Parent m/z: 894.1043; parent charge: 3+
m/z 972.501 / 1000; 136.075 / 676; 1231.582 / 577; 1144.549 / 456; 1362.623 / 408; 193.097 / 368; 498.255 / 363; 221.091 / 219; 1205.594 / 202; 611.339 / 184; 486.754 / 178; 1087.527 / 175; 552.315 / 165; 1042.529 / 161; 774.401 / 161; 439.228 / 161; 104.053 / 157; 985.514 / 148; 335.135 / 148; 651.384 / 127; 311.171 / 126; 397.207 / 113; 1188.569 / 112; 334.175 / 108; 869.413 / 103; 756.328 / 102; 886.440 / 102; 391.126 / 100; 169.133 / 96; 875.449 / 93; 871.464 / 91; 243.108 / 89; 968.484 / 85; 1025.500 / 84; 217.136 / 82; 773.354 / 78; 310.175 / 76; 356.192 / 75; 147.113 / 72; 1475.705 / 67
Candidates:
- GYNPVNQIVGYIMSGDPTYITSYK (99%)
Modified residues: none; Molecular formula: C122H182N28O38S; Monoisotopic mass: 2679.2891 Da; Error: +0.8 ppm; Bonds covered: 19 of 23; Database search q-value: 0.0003; Protein's organism: Blautia producta; Measured neutral mass: 2679.291 Da
Fragment assignments: y1 at 147.113, y2 at 310.175, y3 at 397.207, y4 at 498.255, y5 at 611.339, y6 at 774.401, y7 at 875.449, y8 at 972.501, y8 2+ at 486.754, y9 at 1087.527, y10 at 1144.549, y11 at 1231.582, y12 at 1362.623, y13 at 1475.705, b2 at 221.091, b3 at 335.135, b7 at 773.354, b8 at 886.440, b9 at 985.514, b10 at 1042.529, b11 at 1205.594, b7-NH3 at 756.328, b8-NH3 at 869.413, b9-NH3 at 968.484, b10-NH3 at 1025.500, b11-NH3 at 1188.569, a2 at 193.097, int. NQ at 243.108, int. NPV at 311.171, int. GYI at 334.175, int. NQI at 356.192, int. MSGD at 391.126, int. PVNQ at 439.228, int. PVNQI at 552.315, int. PVNQIV at 651.384, immonium M at 104.053, immonium Y at 136.075

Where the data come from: The sample was prepared from Blautia producta ATCC 27340 = DSM 2950. Sample conditions: strain: DSM 2950; genome: CP039126; material: cells; time: exponential phase; medium: YCFA; extract: low-molecular-weight fraction, basic depletion (ACN/TEAB). Proteins were proteolysed with trypsin. Fragmentation by HCD.